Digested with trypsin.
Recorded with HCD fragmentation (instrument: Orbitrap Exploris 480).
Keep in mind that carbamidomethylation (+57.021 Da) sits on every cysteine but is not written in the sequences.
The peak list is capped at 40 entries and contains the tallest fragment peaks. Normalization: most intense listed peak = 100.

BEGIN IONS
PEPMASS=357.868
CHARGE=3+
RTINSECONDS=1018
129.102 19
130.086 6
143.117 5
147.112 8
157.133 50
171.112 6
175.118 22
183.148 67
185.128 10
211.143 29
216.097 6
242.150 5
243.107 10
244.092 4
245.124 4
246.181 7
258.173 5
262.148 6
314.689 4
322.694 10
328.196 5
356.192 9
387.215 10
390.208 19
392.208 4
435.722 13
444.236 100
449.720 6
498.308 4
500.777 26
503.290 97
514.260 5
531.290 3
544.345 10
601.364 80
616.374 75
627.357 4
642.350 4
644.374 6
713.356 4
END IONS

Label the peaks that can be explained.
y1 +R 175.118; y4^2 +ALR 258.173; y5^2 +E 322.694; y6^2 +E 387.215; y7^2 +N 444.236; y8^2 +L 500.777; b2 +AL 185.128; y4-NH3 498.308; y5-NH3 627.357; y7-NH3^2 435.722; a2 157.133

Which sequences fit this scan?
  ALNEEALRR (prob. 99%)

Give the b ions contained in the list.
b2.

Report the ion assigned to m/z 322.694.
m/z 322.694 is labelled y5^2, which refers to the last 5 residues (EALRR), charge 2+.